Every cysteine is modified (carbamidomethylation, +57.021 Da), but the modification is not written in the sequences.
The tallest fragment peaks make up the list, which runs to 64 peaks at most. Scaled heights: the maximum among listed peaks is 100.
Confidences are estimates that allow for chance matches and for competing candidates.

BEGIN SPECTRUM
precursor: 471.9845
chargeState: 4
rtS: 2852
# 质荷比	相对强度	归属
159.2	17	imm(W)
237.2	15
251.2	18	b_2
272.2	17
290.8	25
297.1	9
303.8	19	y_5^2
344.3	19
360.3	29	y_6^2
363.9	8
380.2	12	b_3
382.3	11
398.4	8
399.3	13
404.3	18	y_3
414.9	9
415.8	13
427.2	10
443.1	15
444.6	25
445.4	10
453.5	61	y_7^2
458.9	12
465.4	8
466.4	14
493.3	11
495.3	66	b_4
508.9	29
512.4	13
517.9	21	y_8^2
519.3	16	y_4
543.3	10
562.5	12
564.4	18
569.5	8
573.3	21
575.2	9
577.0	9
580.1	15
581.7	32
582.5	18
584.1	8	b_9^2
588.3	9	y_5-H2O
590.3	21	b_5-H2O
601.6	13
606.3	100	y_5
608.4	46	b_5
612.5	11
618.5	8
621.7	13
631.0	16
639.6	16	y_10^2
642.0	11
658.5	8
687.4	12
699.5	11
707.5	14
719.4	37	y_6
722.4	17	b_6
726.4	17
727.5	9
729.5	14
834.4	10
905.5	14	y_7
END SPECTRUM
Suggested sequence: LHEDINEEWISDKTR (0.99)
Share of listed intensity explained: 47%
Source protein: NADH-ubiquinone oxidoreductase 75 kDa subunit, mitochondrial (NDUFS1, A0ABM5EMY0)
Location: 278-292
Taxon: Pogona vitticeps

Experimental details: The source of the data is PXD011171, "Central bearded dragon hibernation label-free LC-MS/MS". Source species: Pogona vitticeps. The proteins had been digested by trypsin. The instrument used was Orbitrap Fusion Lumos. The fragment scans are low resolution (about ±0.5 m/z).